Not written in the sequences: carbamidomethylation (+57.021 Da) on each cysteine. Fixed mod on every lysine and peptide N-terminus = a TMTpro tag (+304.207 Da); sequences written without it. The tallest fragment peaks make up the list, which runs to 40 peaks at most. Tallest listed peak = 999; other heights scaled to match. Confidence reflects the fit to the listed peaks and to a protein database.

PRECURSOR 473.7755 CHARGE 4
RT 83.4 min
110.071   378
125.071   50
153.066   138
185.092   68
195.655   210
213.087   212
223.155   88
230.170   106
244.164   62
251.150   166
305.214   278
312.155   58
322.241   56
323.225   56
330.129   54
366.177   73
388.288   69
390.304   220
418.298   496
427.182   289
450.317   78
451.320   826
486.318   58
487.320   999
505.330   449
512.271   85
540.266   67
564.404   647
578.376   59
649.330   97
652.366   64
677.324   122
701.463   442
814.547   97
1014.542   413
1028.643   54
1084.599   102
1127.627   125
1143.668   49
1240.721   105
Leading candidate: ISM(+15.99)PDVDLHIK
Match probability: 0.50
Could also be: ISM(+15.99)PDVDLHLK (0.50)
The sequence fits with Ile and with Leu.
Precursor neutral mass: 1891.073 Da
Fragment annotation for the leading candidate:
487.320 → b2-18
451.320 → y1
564.404 → y2
418.298 → b1
505.330 → b2
701.463 → y3
1014.542 → b7-64
110.071 → H immonium
427.182 → int PDVD
305.214 → whole tag
390.304 → a1
213.087 → int PD
251.150 → int LH
1127.627 → b8-64
677.324 → int PDVDLH
1240.721 → y8
814.547 → y4
223.155 → int LH-28
366.177 → int DLH
185.092 → int PD-28
540.266 → int PDVDL
652.366 → b3
312.155 → int PDV
330.129 → int DVD
1028.643 → y6
1143.668 → y7

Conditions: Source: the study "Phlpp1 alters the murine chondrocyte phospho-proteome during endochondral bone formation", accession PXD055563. Species of origin: Mus musculus. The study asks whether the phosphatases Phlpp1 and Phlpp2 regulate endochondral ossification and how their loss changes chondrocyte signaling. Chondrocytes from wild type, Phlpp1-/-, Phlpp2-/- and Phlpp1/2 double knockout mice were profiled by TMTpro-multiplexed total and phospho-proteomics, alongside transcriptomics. Sample conditions: material: chondrocytes; extract: total protein (unenriched); fraction: 06. The protease used was trypsin. The instrument was Orbitrap Fusion Lumos.